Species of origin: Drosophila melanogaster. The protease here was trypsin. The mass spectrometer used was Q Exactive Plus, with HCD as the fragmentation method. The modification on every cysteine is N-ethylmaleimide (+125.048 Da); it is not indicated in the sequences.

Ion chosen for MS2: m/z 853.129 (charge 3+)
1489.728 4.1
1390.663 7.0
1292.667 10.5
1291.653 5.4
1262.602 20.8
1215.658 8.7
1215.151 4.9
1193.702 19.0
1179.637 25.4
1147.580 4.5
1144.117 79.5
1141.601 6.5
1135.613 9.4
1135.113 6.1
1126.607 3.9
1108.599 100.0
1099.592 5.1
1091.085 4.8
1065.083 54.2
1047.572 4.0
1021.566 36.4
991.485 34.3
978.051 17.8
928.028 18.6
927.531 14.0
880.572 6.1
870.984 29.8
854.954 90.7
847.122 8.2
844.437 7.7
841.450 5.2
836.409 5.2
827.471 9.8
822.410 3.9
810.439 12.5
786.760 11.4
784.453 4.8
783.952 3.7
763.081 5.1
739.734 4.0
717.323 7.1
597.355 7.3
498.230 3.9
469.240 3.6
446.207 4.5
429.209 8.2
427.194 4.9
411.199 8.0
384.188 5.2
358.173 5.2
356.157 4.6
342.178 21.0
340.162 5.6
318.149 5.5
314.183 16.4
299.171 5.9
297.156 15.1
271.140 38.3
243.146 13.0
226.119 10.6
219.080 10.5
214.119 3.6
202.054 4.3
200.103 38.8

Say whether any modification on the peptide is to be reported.
Modifications to report: none.

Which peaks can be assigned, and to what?
* 880.572 = y7
* 1193.702 = y10
* 597.355 = y10(2+)
* 783.952 = y14(2+)
* 827.471 = y15(2+)
* 870.984 = y16(2+)
* 927.531 = y17(2+)
* 978.051 = y18(2+)
* 1021.566 = y19(2+)
* 1065.083 = y20(2+)
* 1108.599 = y21(2+)
* 1144.117 = y22(2+)
* 1179.637 = y23(2+)
* 786.760 = y23(3+)
* 1215.151 = y24(2+)
* 810.439 = y24(3+)
* 200.103 = b3
* 271.140 = b4
* 342.178 = b5
* 429.209 = b6
* 1099.592 = y21-H2O(2+)
* 1135.113 = y22-H2O(2+)
* 1135.613 = y22-NH3(2+)
* 411.199 = b6-H2O
* 498.230 = b7-H2O
* 243.146 = a4
* 314.183 = a5
* 847.122 = p-H2O(3+)
* 214.119 = int. AAA
* 784.453 = y14(2+) M+1
* 928.028 = y17(2+) M+1
* 1215.658 = y24(2+) M+1

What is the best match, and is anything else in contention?
#1 GAAAASSSTISSSSAKPTDITHLIKR (confidence 0.99)